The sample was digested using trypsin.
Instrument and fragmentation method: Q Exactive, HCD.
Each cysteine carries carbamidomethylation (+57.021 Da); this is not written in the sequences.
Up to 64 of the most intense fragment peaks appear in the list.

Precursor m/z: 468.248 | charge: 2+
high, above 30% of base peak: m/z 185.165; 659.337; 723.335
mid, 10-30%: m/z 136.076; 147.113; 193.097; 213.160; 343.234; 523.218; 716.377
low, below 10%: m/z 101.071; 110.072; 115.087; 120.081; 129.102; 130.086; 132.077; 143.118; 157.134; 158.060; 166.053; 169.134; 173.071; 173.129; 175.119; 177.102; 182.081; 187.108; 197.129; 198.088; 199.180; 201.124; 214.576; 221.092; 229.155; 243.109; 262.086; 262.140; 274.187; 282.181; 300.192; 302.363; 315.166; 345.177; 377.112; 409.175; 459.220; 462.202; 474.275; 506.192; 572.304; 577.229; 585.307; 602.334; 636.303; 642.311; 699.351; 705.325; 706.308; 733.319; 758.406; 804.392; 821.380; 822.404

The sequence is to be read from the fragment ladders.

The precursor appears at m/z 468.248 with charge 2+; its neutral mass is 934.481 Da.

The y-ion series, read from the C-terminus, with a start of 19.018 (water plus a proton):
y1 147.113: +128.095 = K
y2 262.140: +115.027 = D
y3 409.175: +147.035 = M(+15.99)
y4 523.218: +114.043 = N
y5 636.303: +113.085 = L/I
y6 723.335: +87.032 = S
y7 822.404: +99.069 = V
MH+ minus the last y ion: 113.08 = L/I

Beginning at a proton (1.007), read the b ions from the N-terminus:
b2 213.160: +212.153 = possibly L/I + V (order not shown)
b3 300.192: +87.032 = S

The peptide in the match is LVSINM(ox)DK, at 934.479 Da by calculation. Caveat: nothing in these steps tells L from I.

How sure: 99%
Peaks accounted for: 185.165 a2, 723.335 y6, 659.337 y6-CH4SO, 213.160 b2, 523.218 y4, 147.113 y1, 129.102 y1-H2O, 173.129 internal SI-CO, 459.220 y4-CH4SO, 822.404 y7, 636.303 y5, 315.166 internal SIN, 377.112 internal NM(ox)D, 409.175 y3, 201.124 internal SI, 758.406 y7-CH4SO, 506.192 y4-NH3, 130.086 y1-NH3, 262.140 y2, 345.177 y3-CH4SO, 187.108 internal VS, 262.086 internal NM(ox), 462.202 internal SINM(ox), 300.192 b3, 705.325 y6-H2O, 572.304 y5-CH4SO, 282.181 b3-H2O, 804.392 y7-H2O, 706.308 y6-NH3